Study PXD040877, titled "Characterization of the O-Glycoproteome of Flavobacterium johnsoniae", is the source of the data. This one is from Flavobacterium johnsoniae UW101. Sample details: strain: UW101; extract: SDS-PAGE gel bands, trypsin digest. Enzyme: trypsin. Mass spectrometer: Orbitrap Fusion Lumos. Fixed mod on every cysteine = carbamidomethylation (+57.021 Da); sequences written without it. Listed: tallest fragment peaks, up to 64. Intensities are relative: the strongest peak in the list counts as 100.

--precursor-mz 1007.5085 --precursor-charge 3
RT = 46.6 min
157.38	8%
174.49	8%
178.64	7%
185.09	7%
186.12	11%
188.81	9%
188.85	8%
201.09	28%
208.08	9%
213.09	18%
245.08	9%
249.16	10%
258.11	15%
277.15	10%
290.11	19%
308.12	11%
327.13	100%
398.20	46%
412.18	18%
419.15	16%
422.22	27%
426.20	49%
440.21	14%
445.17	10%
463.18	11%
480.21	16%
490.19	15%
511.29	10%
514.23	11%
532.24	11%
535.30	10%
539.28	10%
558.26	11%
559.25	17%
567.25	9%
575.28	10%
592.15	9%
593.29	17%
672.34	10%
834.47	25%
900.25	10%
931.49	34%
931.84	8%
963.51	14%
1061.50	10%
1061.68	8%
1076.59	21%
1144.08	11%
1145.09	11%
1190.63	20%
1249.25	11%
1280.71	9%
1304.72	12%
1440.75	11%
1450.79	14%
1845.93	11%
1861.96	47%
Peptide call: AEGSYILPDNVPANEFLNLEGNKLSTSK 0.90
Molecular formula: C133H210N34O46; Calculated mass: 3019.5138 Da; Bonds covered: 11 of 27; Source protein: Methionine--tRNA ligase (metG, A5FLM7); Taxon: Flavobacterium johnsoniae; Observed mass: 3019.504 Da; Order not shown by the fragments: A1-E2, S4-L7, P8-V11, P12-E15, F16-L17, G21-K23, S25-K28
Fragment matches: y4 = 422.22; y5 = 535.30; y8 = 834.47; y9 = 963.51; y10 = 1076.59; y11 = 1190.63; y13 = 1450.79; y17 = 1861.96; y17++ = 931.49; y21++ = 1144.08; b2 = 201.09; b3 = 258.11; b4-H2O = 327.13; b5-H2O = 490.19; int PD-CO = 185.09; int PD = 213.09; int YI-CO = 249.16; int YI = 277.15; int GSY-H2O = 290.11; int GSY = 308.12; int PANE = 412.18; int PDNV = 426.20; int LPDN = 440.21; int PANEF = 559.25; int PANEFL = 672.34